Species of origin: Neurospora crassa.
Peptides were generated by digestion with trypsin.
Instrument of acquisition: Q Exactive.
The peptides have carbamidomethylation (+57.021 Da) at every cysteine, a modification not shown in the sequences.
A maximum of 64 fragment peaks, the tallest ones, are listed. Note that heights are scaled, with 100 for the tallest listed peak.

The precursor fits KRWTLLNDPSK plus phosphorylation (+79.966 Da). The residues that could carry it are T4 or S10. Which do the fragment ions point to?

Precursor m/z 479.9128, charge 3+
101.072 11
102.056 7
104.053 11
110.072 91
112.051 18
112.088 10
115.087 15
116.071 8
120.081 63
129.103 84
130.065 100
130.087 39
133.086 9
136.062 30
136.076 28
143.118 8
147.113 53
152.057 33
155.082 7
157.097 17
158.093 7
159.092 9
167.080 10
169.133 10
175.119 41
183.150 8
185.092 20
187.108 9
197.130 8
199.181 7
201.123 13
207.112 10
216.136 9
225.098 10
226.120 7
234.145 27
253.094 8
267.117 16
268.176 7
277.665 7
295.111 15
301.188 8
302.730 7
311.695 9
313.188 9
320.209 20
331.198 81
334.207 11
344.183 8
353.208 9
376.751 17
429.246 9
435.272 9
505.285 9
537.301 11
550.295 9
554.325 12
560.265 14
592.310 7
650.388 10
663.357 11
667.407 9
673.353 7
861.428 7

Compatible with y2 at 234.145, y3 at 331.198 and y5 at 560.265: T4. Not compatible: S10. The modified residue is T4: KRWT[+79.9663]LLNDPSK.

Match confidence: very strong, 99%
Assignments:
ion	m/z
imm(R-NH3)	112.088
y1-H2O	129.103
y1-NH3	130.087
y1	147.113
y3-H2O^2+	157.097
imm(W)	159.092
y2-H2O	216.136
y2	234.145
b2-NH3	268.176
b4-H3PO4^2+	277.665
y3-H2O	313.188
y3	331.198
b5-H3PO4^2+	334.207
b8-H3PO4^2+	505.285
b4-H3PO4	554.325
y5	560.265
b5-H3PO4	667.407
y6	673.353